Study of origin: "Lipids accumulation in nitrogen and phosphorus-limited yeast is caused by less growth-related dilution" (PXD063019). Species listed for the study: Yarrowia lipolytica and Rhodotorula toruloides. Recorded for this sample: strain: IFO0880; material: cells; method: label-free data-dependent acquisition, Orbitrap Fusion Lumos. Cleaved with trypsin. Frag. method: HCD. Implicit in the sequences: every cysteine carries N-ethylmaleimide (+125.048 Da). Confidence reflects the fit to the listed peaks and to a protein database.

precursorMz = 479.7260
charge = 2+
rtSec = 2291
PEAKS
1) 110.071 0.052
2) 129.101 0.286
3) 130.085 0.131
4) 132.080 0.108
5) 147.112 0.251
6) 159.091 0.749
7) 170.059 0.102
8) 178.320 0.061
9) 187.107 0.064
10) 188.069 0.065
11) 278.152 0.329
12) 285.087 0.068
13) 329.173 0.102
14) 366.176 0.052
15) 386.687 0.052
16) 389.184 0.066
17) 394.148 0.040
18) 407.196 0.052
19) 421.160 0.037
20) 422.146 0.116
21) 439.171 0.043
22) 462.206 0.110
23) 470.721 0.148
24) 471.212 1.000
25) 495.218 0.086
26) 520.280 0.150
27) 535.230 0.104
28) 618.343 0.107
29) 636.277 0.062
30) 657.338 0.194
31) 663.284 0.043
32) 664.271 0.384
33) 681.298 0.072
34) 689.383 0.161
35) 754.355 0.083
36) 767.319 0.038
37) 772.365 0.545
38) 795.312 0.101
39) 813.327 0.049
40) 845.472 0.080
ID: WDHLEMK [almost certain]
Chemical formula: C43H63N11O12S; Calculated monoisotopic mass: 957.4378 Da; Precursor error: -0.4 ppm; Backbone bonds with an ion: 6 of 6; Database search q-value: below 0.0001; Protein match: 40S ribosomal protein s20 (FGENESH: predicted gene_11.321, A0A061B3U3); Protein's organism: Rhodotorula toruloides; Peptide ends: one end was not made by the enzyme; Order not fixed by the main ion series: none
Matched peaks:
imm. H	110.071
y1-H2O	129.101
y1-NH3	130.085
y1	147.112
imm. W	159.091
y2	278.152
y5^2	329.173
internal DHL	366.176
y6^2	386.687
y3-H2O	389.184
y3	407.196
b3-H2O	421.160
b3	439.171
prec-H2O^2	470.721
prec-NH3^2	471.212
internal DHLE	495.218
y4	520.280
y5	657.338
b5-H2O	663.284
b5	681.298
y6-H2O	754.355
y6	772.365